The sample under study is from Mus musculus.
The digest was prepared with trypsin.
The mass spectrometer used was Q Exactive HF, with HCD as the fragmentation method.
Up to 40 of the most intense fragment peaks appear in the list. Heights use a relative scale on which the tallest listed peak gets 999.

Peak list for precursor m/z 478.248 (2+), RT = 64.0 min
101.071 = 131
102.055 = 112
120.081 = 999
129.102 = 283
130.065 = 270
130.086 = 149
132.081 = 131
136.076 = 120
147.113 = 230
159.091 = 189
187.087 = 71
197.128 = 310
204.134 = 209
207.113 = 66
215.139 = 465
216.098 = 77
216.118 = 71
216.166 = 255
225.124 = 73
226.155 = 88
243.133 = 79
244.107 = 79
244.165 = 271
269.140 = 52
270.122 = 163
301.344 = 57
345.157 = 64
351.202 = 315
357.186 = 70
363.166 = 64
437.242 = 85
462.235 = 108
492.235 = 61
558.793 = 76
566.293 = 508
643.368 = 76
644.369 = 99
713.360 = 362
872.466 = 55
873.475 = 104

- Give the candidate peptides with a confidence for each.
  ELFSQFGK (confidence 0.99)

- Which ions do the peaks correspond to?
  y1 at 147.113 | y2 at 204.134 | y3 at 351.202 | y5 at 566.293 | y6 at 713.360 | y6++ at 357.186 | b2 at 243.133 | y1-H2O at 129.102 | y1-NH3 at 130.086 | y4-NH3 at 462.235 | b2-H2O at 225.124 | a1 at 102.055 | a2 at 215.139 | int(SQ) at 216.098 | int(FSQ-H2O) at 345.157 | int(FSQ) at 363.166 | Q immonium at 101.071 | F immonium at 120.081